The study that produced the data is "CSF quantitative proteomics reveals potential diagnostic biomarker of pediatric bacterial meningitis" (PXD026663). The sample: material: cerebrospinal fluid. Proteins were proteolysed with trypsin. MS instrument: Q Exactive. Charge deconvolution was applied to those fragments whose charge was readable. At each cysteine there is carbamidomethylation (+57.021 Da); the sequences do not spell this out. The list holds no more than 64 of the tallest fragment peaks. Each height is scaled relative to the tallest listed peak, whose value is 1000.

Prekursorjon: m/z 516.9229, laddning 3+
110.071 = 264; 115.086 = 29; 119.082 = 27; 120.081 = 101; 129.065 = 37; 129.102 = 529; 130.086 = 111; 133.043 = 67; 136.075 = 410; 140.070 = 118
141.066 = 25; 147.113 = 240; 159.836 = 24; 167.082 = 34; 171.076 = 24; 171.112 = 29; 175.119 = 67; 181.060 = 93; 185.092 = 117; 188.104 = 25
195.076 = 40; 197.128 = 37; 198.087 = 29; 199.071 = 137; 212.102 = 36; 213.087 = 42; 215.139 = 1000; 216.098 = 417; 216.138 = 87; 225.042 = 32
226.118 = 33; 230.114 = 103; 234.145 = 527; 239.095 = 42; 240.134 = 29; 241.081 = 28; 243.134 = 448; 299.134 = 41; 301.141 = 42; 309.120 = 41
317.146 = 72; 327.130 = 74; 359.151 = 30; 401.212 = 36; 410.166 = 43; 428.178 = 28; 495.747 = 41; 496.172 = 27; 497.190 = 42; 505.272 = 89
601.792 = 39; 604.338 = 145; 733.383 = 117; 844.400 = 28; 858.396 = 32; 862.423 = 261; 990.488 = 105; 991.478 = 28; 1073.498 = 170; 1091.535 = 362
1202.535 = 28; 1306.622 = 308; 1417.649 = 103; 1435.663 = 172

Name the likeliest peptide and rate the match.
* IESQTQEEVRDSK (99%)

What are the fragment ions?
mz,ion
129.10,y1-H2O
130.09,y1-NH3
147.11,y1
188.10,internal SQ-CO
198.09,internal SQ-H2O
212.10,internal QT-H2O
215.14,a2
216.10,internal SQ
230.11,internal QT
234.15,y2
243.13,b2
299.13,internal SQT-H2O
317.15,internal SQT
495.75,y8^2
505.27,y4
601.79,y10-NH3^2
604.34,y5
733.38,y6
862.42,y7
990.49,y8
1091.54,y9
1306.62,y11
1417.65,y12-H2O
1435.66,y12

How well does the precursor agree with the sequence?
The computed m/z is 516.9215; the error is therefore +2.7 ppm.

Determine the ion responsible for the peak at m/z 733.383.
You are looking at y6 at m/z 733.383, which corresponds to the last 6 residues (EVRDSK), charge 1+.

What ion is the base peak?
The ion a2 accounts for m/z 215.139: the first 2 residues (IE), charge 1+, minus CO.

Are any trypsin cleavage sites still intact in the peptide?
Total missed: 1 (after R10).